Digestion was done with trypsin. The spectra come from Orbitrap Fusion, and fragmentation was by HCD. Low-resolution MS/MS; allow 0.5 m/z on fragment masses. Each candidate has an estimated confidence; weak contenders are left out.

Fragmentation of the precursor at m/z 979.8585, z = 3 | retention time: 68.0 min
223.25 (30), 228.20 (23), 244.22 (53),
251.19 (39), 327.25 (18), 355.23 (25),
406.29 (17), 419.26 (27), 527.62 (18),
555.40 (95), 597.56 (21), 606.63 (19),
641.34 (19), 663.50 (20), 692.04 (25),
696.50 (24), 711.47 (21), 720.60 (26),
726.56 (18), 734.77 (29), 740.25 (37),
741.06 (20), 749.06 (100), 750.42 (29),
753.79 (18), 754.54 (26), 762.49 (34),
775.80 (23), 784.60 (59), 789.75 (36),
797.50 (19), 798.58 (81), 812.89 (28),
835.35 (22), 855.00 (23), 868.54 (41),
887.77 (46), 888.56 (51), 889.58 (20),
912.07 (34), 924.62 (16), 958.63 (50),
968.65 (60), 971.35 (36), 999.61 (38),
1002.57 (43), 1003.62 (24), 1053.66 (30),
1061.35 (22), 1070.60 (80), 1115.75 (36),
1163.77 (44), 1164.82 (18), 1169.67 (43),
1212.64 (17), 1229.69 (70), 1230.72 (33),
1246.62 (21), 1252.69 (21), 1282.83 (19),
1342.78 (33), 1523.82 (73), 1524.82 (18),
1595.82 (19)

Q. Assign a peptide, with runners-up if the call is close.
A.
* HLVGPHLGLETGNGGGVINLNAFDPTLPK (confidence 99%)

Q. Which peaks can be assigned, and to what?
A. {"223.25": "a2", "244.22": "y2", "251.19": "b2", "406.29": "b8(2+)", "527.62": "b10(2+)", "555.40": "y5", "606.63": "b12(2+)", "641.34": "b6", "663.50": "b13(2+)", "692.04": "b14(2+)", "711.47": "b15-18(2+)", "720.60": "b15(2+)", "749.06": "b16(2+)", "754.54": "b7", "798.58": "b17(2+)", "855.00": "b18(2+) or y17-18(2+)", "888.56": "y8", "889.58": "y8 13C", "912.07": "b19(2+)", "924.62": "b9", "968.65": "b20(2+)", "1002.57": "y9", "1003.62": "y9 13C", "1053.66": "b10", "1061.35": "b22(2+)", "1115.75": "y10", "1212.64": "y11-17", "1229.69": "y11", "1230.72": "y11 13C", "1342.78": "y12", "1595.82": "b17"}

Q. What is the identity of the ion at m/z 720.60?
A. m/z 720.60 is assigned as b15(2+), that is, the first 15 residues (HLVGPHLGLETGNGG), charge 2+.